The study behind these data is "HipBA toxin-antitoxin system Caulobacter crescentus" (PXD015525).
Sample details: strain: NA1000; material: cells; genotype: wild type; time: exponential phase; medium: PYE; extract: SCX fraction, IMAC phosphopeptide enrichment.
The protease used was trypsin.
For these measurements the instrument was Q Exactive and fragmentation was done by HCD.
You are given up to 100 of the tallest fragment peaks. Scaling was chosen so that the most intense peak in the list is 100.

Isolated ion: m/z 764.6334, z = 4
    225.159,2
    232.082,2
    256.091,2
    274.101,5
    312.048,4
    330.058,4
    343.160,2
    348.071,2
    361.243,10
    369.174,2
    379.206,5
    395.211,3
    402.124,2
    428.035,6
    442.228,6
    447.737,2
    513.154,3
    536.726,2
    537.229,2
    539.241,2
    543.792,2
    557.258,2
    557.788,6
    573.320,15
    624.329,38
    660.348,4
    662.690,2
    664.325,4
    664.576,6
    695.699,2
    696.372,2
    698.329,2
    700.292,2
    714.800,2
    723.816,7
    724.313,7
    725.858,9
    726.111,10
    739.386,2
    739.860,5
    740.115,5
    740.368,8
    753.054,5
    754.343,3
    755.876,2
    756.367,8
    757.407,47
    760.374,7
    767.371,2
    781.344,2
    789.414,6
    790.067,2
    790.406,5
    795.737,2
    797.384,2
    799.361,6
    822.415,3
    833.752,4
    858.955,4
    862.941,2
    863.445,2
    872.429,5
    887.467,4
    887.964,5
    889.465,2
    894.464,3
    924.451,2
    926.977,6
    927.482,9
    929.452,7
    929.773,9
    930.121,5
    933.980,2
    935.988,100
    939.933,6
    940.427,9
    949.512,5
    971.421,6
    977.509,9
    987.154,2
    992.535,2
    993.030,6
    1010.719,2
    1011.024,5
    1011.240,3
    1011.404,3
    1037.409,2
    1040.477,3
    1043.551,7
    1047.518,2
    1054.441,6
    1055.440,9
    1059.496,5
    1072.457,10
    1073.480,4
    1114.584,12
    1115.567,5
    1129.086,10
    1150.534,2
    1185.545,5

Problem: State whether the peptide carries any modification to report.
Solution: Nope.

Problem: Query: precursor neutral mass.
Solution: Applying (m/z − 1.00728) × 4 yields 3054.504 Da.

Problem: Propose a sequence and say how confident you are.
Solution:
* VGLGDDNQGDTIPGPTRPNGSIHPSPDTLK [99%]

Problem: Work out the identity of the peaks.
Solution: 361.243 y3; 573.320 y5; 660.348 y6; 757.407 y7; 379.206 y7^2; 894.464 y8; 447.737 y8^2; 858.955 y16^2; 887.467 y17^2; 935.988 y18^2; 624.329 y18^3; 992.535 y19^2; 695.699 y20^3; 1129.086 y22^2; 753.054 y22^3; 795.737 y23^3; 833.752 y24^3; 929.452 y27^3; 739.860 y29^4; 442.228 b5; 557.258 b6; 799.361 b8; 971.421 b10; 1072.457 b11; 1185.545 b12; 739.386 y7-H2O; 740.368 y7-NH3; 926.977 y18-H2O^2; 927.482 y18-NH3^2; 539.241 b6-H2O; 781.344 b8-H2O; 1054.441 b11-H2O; 1055.440 b11-NH3; 760.374 parent-NH3^4; 256.091 int. GDT-H2O; 274.101 int. GDT; 343.160 int. GLGD; 402.124 int. GDDN; 740.115 y29^4 M+1; 887.964 y17^2 M+1